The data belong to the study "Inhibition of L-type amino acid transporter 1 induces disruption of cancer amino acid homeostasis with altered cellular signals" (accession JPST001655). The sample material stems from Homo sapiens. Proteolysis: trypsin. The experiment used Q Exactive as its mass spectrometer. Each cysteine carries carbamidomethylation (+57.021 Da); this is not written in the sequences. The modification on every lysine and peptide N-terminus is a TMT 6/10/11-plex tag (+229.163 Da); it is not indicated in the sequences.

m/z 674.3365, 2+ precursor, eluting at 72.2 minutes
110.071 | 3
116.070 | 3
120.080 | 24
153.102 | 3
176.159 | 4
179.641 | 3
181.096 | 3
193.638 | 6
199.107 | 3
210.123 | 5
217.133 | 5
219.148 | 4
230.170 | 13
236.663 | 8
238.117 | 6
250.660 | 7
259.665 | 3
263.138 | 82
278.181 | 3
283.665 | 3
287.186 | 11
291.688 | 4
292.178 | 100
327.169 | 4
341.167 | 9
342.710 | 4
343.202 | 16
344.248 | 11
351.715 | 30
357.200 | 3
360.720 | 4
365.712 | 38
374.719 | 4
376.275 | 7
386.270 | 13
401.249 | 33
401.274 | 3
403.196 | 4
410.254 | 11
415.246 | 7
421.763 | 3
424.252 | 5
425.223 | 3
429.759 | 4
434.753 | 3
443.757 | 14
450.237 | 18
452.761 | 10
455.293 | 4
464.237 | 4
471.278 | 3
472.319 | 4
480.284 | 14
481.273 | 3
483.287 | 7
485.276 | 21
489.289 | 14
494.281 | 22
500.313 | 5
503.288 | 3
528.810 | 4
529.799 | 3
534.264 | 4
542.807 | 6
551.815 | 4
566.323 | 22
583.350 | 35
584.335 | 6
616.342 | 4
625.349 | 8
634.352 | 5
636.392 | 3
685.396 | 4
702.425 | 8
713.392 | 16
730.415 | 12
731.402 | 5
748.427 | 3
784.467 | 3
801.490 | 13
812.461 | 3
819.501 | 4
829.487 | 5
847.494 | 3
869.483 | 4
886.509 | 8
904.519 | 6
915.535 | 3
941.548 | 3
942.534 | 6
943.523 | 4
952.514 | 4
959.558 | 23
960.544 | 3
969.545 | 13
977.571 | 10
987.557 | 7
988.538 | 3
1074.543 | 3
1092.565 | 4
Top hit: RNTFVGT[+79.9663]PF, 65% / RNT[+79.9663]FVGTPF, 35%
Localization is not certain.
Assignments for the leading candidate:
* 120.080 = imm(F)
* 230.170 = intact tag
* 263.138 = y2
* 365.712 = b4-18^2+
* 374.719 = b4^2+
* 386.270 = b1
* 403.196 = y4-98
* 415.246 = b5-18^2+
* 424.252 = b5^2+
* 443.757 = b6-18^2+
* 452.761 = b6^2+
* 472.319 = a2
* 483.287 = b2-17
* 494.281 = b7-98^2+
* 500.313 = b2
* 534.264 = b7-18^2+
* 542.807 = b8-98^2+
* 583.350 = b3-18
* 584.335 = b3-17
* 625.349 = p-98^2+
* 730.415 = b4-18
* 731.402 = b4-17
* 748.427 = b4
* 819.501 = a5
* 829.487 = b5-18
* 847.494 = b5
* 886.509 = b6-18
* 904.519 = b6
* 987.557 = b7-98